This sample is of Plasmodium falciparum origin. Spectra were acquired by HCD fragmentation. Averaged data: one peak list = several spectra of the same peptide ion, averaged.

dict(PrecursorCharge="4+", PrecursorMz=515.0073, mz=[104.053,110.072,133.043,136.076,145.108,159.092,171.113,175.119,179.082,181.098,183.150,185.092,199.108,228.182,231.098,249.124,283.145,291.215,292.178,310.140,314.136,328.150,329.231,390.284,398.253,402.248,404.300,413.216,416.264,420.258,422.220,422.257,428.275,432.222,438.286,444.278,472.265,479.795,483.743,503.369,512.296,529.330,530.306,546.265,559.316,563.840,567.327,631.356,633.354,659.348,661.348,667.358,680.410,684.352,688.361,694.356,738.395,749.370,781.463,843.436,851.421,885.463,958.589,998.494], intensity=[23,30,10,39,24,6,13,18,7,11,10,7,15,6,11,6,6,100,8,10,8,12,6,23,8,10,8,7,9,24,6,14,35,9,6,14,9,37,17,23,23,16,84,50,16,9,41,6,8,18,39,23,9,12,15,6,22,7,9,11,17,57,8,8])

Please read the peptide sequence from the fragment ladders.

The precursor at m/z 515.0073, charge 4+, has a neutral mass of 2056.000 Da.

y fragments, read from the C-terminus, starting with one water and one proton (19.018):
y1 291.215: +272.197 = K(+144.10)
y2 428.275: +137.060 = H
y3 559.316: +131.041 = M
y4 688.361: +129.045 = E
y5 851.421: +163.060 = Y
y6 998.494: +147.073 = F
Spacing between the final y ion and MH+: 1058.51 = an unread stretch

Starting from a proton (1.007), the b series reads from the N-terminus:
b2 329.231: +328.224 = a gap (could be A + L/I, after taking off the terminal +144.10, in either order)
b3 416.264: +87.033 = S
b4 530.306: +114.042 = N
b5 661.348: +131.042 = M

Across the two ladders, b 661.348 to the complement of y 998.494: 398.17 = an unread stretch

These singly charged ions give only part of the sequence: {328.224}SNM{398.17}FYEMHK[iTRAQ4plex].

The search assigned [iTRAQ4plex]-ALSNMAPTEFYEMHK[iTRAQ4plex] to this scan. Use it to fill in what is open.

328.224: [iTRAQ4plex]-AL, 328.223 by calculation
398.17: APTE, 398.180 by calculation
The whole peptide comes to 2056.000 Da, against 2056.000 measured.

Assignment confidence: 99%
Annotated peaks: 291.22 [y1], 428.28 [y2], 559.32 [y3], 688.36 [y4], 851.42 [y5], 998.49 [y6], 329.23 [b2], 416.26 [b3], 530.31 [b4], 661.35 [b5], 398.25 [b3-H2O], 512.30 [b4-H2O], 633.35 [a5], 310.14 [internal-PTE-H2O], 328.15 [internal-PTE], 104.05 [imm M], 110.07 [imm H], 136.08 [imm Y], 145.11 [whole tag]